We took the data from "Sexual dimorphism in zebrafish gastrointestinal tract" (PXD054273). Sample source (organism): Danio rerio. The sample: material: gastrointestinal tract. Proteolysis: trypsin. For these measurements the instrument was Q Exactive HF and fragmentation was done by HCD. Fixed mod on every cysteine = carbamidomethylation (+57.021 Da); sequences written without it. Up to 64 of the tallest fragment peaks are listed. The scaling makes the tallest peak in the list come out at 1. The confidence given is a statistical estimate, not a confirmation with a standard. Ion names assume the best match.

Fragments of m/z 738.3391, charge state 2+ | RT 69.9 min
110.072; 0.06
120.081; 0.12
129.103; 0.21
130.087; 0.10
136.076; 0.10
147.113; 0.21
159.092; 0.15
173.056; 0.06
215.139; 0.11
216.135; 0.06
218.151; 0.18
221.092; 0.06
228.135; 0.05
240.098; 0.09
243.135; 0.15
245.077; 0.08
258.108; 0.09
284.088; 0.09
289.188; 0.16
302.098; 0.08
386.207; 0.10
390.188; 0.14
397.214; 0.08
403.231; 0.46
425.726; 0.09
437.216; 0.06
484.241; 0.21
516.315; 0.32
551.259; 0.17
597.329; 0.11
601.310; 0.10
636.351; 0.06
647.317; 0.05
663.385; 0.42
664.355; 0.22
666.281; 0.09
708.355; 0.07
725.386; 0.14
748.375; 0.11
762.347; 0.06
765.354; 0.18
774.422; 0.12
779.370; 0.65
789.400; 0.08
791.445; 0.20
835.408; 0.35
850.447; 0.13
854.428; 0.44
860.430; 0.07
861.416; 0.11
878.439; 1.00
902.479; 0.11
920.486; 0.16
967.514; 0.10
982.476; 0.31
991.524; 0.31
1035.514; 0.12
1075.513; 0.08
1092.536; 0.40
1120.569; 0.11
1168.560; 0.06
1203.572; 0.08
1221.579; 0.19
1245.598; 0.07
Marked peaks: 601.310 -> y5, 748.375 -> y6, 835.408 -> y7, 982.476 -> y8, 1168.560 -> y9, 221.092 -> b2, 120.081 -> immonium F, 136.076 -> immonium Y, 159.092 -> immonium W
Ranking:
* YGSWFSFSQNPR [90%]
Modifications: none; Precursor error: +0.5 ppm; Explained intensity: 13%; Bonds covered: 6 of 11; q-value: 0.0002; Source protein: Phospholipase B-like (plbd2, A2RV19); Position in protein: 407-418; Protein's organism: Danio rerio; Measured neutral mass: 1474.664 Da; Stretches of unproven order: Y1-G2, S8-R12
Likely co-fragmented peptide: LGEHNIDVLEGNEQFINAAK [z=3] - 147.113 -> y1, 218.151 -> y2, 289.188 -> y3, 403.231 -> y4, 437.216 -> b4, 516.315 -> y5, 551.259 -> b5, 663.385 -> y6, 779.370 -> b7, 791.445 -> y7, 878.439 -> b8, 920.486 -> y8, 991.524 -> b9, 1120.569 -> b10